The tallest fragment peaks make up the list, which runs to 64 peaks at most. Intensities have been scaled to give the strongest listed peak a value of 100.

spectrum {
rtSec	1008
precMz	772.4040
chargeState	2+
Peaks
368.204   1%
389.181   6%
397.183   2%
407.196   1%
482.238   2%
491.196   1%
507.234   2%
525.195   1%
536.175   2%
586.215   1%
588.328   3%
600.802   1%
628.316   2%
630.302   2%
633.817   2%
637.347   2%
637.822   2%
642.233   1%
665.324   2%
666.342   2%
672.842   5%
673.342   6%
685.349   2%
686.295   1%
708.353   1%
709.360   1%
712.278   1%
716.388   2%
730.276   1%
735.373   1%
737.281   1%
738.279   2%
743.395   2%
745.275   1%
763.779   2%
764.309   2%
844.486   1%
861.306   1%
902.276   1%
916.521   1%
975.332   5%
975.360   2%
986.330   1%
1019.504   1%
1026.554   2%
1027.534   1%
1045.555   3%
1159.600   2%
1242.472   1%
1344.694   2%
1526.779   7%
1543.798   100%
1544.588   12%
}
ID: KAANDEAKQYLHR 0.90
Bonds covered: 7 of 12; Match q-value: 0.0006; Protein match: Small heat shock protein (CCNA_02341, A0A0H3CAF1); Taxon: Caulobacter vibrioides; Observed mass: 1542.793 Da; Residues the ladder does not order: A3-N4, D5-A7, Y10-H12
Labelled peaks: y4 = 588.33, y5 = 716.39, y6 = 844.49, y9 = 1159.60, y11 = 1344.69, y11++ = 672.84, y12++ = 708.35, b12++ = 685.35, y8-H2O = 1026.55, y8-NH3 = 1027.53, y10-H2O++ = 628.32, b5-H2O = 482.24, precursor = 1543.80, y11++ isotope = 673.34

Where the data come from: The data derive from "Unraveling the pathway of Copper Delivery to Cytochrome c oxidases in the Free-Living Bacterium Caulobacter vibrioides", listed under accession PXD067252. The analysed material came from Caulobacter vibrioides NA1000. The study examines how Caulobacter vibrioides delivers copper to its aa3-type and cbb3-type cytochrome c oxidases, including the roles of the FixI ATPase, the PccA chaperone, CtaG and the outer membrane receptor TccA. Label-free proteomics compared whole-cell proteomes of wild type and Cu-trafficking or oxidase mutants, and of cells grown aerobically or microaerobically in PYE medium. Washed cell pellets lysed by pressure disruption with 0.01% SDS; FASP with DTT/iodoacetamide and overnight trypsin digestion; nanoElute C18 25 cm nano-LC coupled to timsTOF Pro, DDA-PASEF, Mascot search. Recorded for this sample: strain: NA1000; material: whole cells. The sample was digested using trypsin. Instrument of acquisition: timsTOF Pro.